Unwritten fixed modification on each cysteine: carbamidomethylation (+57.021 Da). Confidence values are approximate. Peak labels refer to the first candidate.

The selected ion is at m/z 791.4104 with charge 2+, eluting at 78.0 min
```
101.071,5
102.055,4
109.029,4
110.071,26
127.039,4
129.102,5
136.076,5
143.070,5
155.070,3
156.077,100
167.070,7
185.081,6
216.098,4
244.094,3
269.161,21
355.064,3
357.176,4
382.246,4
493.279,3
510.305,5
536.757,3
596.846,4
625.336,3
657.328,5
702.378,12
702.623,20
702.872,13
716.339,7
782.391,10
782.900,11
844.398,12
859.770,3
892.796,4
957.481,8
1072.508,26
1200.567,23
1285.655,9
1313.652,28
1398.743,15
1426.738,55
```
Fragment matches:
y1 +H 156.077
y2 +L 269.161
y3 +L 382.246
y4 +Q 510.305
y5 +D 625.336
y10++ 596.846
b6 716.339
b7 +Q 844.398
b8 +L 957.481
b9 +D 1072.508
b9++ 536.757
b10 +Q 1200.567
b11 +L 1313.652
b11++ 657.328
b12 +L 1426.738
y4-NH3 493.279
a11 1285.655
a12 1398.743
prec-NH3++ 782.900
int DQ-CO 216.098
int DQ 244.094
int QLD 357.176
Q immonium 101.071
H immonium 110.071
Y immonium 136.076
Leading candidate: (-17.03)-QYDRVAQLDQLLH
Estimated confidence: 99%
Explained intensity: 79% | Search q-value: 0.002 | Protein match: Secretogranin-1 (CHGB, P05060) | Position in protein: 600-612 | Protein's organism: Homo sapiens | Order taken from the database: Q1-D3, R4-A6

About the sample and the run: Source organism: Homo sapiens. Data were acquired on peptides that had not been treated with a protease. Data were collected on Orbitrap Exploris 480.